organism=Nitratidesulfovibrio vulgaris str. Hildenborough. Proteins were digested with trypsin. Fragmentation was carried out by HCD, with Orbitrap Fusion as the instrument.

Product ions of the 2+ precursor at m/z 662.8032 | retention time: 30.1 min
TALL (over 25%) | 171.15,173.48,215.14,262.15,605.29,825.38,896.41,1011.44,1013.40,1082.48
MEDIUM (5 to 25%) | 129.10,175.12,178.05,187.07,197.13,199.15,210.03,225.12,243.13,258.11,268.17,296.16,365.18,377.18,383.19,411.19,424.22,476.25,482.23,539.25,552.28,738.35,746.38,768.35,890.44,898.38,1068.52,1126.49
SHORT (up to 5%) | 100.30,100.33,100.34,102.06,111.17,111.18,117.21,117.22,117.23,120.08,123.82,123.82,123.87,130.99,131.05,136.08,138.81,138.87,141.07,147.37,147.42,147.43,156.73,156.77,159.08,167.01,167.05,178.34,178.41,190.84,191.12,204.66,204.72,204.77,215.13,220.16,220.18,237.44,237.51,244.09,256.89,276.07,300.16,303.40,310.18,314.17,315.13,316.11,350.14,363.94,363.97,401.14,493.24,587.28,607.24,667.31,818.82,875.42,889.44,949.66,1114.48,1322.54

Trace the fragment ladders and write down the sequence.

With m/z 662.8032 and charge 2+, the precursor has a neutral mass of 1323.592 Da.

From a start of water plus a proton (19.018), the y ions read from the C-terminal end:
y1 175.12: +156.10 = R
y2 262.15: +87.03 = S
y3 377.18: +115.03 = D
y4 476.25: +99.07 = V
y5 605.29: +129.04 = E
y6 768.35: +163.06 = Y
y7 825.38: +57.03 = G
y8 896.41: +71.03 = A
y9 1011.44: +115.03 = D
y10 1082.48: +71.04 = A
Delta mass, final y ion to intact peptide (MH+): 242.12 = possibly E + L/I, or K + N, or N + Q

We read the b series from the N-terminus, starting from a proton (1.007):
b2 243.13: +242.12 = possibly E + L/I, or K + N
b3 314.17: +71.04 = A

Reading, N- to C-terminus: [gap 242.12]ADAGYEVDSR (unresolved stretches are given as masses).

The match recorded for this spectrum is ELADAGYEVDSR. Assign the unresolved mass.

242.12: EL, 242.127 by calculation
Peptide mass: 1323.594 Da (calculated).

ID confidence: high
Identified fragments: 825.38 y7; 215.14 a2; 896.41 y8; 1082.48 y10; 262.15 y2; 1011.44 y9; 605.29 y5; 411.19 b4-H2O; 768.35 y6; 243.13 b2; 476.25 y4; 296.16 b3-H2O; 187.07 internal AD; 377.18 y3; 225.12 b2-H2O; 175.12 y1; 539.25 b6-H2O; 258.11 internal ADA; 482.23 b5-H2O; 300.16 internal LAD; 587.28 y5-H2O; 244.09 internal DAG; 350.14 internal GYE; 136.08 imm Y; 315.13 internal ADAG; 314.17 b3; 159.08 internal AD-CO; 102.06 a1